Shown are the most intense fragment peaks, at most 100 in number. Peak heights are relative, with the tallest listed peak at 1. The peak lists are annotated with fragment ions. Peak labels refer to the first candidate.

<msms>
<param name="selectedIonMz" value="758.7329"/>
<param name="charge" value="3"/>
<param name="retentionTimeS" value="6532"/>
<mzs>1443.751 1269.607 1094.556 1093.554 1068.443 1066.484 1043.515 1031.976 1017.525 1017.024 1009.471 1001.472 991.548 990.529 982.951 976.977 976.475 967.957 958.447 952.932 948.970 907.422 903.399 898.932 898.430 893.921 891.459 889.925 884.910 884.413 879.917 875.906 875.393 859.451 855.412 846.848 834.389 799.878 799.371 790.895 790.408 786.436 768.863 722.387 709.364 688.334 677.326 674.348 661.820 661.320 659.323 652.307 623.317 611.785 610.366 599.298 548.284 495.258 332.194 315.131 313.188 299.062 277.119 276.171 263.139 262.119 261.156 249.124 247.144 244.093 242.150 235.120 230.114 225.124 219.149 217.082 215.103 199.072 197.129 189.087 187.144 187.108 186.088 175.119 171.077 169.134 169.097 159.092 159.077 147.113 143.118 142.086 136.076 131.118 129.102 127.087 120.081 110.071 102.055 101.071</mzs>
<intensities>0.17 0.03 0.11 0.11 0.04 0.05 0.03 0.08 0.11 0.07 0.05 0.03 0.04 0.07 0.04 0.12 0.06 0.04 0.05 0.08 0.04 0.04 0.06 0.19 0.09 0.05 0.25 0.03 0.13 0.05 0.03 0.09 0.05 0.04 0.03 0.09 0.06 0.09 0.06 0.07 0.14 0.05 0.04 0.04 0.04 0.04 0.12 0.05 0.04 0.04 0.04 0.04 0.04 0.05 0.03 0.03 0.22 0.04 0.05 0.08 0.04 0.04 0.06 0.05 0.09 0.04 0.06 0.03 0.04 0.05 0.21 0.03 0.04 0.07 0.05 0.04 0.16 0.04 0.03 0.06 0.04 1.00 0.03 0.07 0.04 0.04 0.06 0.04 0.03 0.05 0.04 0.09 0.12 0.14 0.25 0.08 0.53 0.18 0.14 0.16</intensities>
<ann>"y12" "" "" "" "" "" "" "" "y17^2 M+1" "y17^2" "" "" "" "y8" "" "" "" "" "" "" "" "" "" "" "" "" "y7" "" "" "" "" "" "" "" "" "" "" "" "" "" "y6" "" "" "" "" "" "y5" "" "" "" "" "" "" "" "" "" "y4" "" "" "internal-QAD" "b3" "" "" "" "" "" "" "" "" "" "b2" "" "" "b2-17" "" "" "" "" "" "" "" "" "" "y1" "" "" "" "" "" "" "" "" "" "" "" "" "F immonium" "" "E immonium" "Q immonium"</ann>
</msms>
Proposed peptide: LQADQFKPVEQVTLEPFER
Confidence: high, 99%
Modified residues: none
Monoisotopic mass: 2273.1692 Da
Mass error: +3.4 ppm
Intensity explained: 29%
Bond coverage: 9 of 18
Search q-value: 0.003
Neutral mass: 2273.177 Da

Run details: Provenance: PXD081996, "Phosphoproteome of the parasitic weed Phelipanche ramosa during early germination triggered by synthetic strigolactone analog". Recorded for this sample: organism: Phelipanche ramosa; material: seeds. Protein digestion was performed with trypsin. MS/MS on Orbitrap Exploris 240, fragmentation by HCD.